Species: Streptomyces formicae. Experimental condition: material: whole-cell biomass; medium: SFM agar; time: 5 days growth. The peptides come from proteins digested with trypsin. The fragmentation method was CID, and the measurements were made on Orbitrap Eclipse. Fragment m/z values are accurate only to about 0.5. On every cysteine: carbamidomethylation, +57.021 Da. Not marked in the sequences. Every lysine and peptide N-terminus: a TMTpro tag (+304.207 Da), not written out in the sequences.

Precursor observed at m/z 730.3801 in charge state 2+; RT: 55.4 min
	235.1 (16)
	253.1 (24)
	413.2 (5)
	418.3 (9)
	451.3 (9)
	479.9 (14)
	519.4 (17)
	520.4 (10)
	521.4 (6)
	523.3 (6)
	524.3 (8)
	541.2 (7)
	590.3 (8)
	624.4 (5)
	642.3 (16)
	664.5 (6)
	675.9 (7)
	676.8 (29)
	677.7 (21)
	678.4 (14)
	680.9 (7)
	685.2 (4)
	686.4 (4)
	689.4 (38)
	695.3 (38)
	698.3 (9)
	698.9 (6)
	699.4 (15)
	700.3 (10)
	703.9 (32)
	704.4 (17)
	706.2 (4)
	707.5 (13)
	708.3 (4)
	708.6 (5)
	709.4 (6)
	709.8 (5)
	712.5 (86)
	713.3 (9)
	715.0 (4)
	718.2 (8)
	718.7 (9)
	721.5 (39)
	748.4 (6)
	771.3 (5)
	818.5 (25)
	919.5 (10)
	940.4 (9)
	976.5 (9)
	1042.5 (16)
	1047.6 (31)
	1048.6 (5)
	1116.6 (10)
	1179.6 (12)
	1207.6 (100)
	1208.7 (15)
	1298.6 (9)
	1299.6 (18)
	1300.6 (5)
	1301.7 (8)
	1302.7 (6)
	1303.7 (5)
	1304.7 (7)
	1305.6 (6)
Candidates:
#1 ITAVETGACPH | 0.99
Modifications: only the fixed ones; Error: -0.3 ppm; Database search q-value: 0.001; Protein: Urease accessory protein UreG (ureG, A0A291Q0X2); Position in protein: 83-93; Observed mass: 1458.746 Da; Stretches of unproven order: none
Annotated peaks: {"y2 +PH": 253.1, "y3 +C": 413.2, "y5 +GA": 541.2, "y6 +T": 642.3, "y7 +E": 771.3, "y10 +TAV": 1042.5, "b1 +I": 418.3, "b2 +T": 519.4, "b3 +A": 590.3, "b4 +V": 689.4, "b5 +E": 818.5, "b6 +T": 919.5, "b7 +G": 976.5, "b8 +A": 1047.6, "b9 +C": 1207.6, "b10 +P": 1304.7, "y2-H2O": 235.1, "y5-H2O": 523.3, "y6-H2O": 624.4, "a9": 1179.6, "precursor-H2O++": 721.5, "b8 13C": 1048.6, "b9 13C": 1208.7, "b10 13C": 1305.6}